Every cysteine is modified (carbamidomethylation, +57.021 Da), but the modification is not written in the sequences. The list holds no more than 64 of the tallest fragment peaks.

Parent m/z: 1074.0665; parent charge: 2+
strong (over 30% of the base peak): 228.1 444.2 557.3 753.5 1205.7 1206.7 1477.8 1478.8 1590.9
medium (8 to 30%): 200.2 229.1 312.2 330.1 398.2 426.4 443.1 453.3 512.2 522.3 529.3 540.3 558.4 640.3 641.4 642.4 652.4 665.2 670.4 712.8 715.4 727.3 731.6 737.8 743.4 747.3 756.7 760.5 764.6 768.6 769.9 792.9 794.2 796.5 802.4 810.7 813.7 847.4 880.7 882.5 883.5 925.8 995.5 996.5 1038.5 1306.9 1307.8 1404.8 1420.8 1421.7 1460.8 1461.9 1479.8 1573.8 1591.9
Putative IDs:
1) NLTDLIGNTPLLELSNYEK (0.99)
Modifications: none; Calculated monoisotopic mass: 2146.1158 Da; Share of listed intensity explained: 63%; Bonds covered: 11 of 18; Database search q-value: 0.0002; Observed mass: 2146.118 Da
Peaks accounted for:
200.2 a_2
228.1 b_2
312.2 b_3-NH3
444.2 b_4
529.3 a_5
540.3 b_5-NH3
557.3 b_5
558.4 b_5 13C
640.3 y_5
652.4 b_6-H2O
670.4 b_6
727.3 b_7
753.5 y_6
882.5 y_7
883.5 y_7 13C
995.5 y_8
1205.7 y_10
1206.7 y_10 13C
1306.9 y_11
1307.8 y_11 13C
1420.8 y_12
1460.8 y_13-NH3
1461.9 y_13-NH3 13C
1477.8 y_13
1478.8 y_13 13C
1590.9 y_14
1591.9 y_14 13C

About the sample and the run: Sample details: organism: enrichment culture (Acetobacterium wieringae and Comamonas sp.); material: cells; medium: H2/bicarbonate minimal medium; treatment: isoprene; time: 10 days. The peptides result from digestion with trypsin. Data were collected with HCD fragmentation on Orbitrap Fusion Lumos. Fragment tolerance: 0.5 m/z.